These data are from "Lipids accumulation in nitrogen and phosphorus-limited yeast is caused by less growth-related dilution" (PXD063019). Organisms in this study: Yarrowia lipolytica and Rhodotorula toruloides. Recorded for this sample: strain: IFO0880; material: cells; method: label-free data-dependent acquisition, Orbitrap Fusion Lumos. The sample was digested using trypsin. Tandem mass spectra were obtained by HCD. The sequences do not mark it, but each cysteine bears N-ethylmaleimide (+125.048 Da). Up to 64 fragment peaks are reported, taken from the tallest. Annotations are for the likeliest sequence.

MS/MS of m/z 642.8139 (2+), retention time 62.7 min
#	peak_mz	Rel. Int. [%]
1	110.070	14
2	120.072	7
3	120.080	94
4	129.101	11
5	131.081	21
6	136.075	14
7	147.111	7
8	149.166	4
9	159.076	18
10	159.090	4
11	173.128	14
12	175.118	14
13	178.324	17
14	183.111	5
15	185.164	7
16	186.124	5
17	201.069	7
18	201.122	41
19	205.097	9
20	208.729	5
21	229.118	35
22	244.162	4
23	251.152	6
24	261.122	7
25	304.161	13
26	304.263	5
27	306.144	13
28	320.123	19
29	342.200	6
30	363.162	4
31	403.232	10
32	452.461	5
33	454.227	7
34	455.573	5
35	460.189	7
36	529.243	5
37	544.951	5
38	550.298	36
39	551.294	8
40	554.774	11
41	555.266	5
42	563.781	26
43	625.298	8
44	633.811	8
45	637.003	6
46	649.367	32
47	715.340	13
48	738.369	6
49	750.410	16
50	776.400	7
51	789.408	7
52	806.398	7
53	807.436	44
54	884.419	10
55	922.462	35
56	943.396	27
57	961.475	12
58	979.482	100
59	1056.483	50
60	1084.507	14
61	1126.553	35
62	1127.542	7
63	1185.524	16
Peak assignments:
175.118  y1
304.161  y2
403.232  y3
550.298  y4
649.367  y5
750.410  y6
807.436  y7
922.462  y8
979.482  y9
1126.553  y10
563.781  y10^2
159.076  b2
306.144  b3
363.162  b4
961.475  y9-H2O
554.774  y10-H2O^2
555.266  y10-NH3^2
460.189  b5-H2O
131.081  a2
633.811  precursor-H2O^2
173.128  internal-TV-CO
183.111  internal-TV-H2O
201.122  internal-TV
205.097  internal-FG
229.118  internal-VE
320.123  internal-FGD
120.080  immonium F
Matches:
1. SAFGDGTVFVER (0.99)
Modified residues: none; Formula: C57H85N15O19; Bonds covered: 10 of 11; Measured neutral mass: 1283.613 Da; Order not fixed by the main ion series: S1-A2